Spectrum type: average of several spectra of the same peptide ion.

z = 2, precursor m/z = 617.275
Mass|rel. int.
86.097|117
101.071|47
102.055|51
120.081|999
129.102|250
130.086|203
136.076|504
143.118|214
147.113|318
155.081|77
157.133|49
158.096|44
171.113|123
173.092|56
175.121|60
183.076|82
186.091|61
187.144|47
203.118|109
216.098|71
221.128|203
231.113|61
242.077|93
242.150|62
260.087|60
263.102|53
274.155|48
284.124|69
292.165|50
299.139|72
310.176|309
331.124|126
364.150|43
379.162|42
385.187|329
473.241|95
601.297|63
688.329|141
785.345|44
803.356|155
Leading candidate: E[-18.0106]ATFDSGAYYK [99%]
Modifications: cyclisation to pyroglutamate on E1; Formula: C57H76N12O19; Intensity explained: 70%; Cleavages seen: 8 of 10; Stretches of unproven order: E1-A2, G7-A8
Annotated peaks: 120.081: imm F; 129.102: y_1-H2O; 130.086: y_1-NH3; 136.076: imm Y; 147.113: y_1; 155.081: a_2; 173.092: internal-AT; 183.076: b_2; 216.098: internal-SGA; 242.077: internal-DSG-H2O; 260.087: internal-DSG; 263.102: internal-FD; 284.124: b_3; 292.165: y_2-H2O; 310.176: y_2; 331.124: internal-DSGA; 364.150: internal-TFD; 379.162: internal-SGAY; 473.241: y_3; 601.297: y_5; 688.329: y_6; 785.345: y_7-H2O; 803.356: y_7

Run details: Sampled organism(s): Escherichia coli. MS/MS fragmentation: HCD.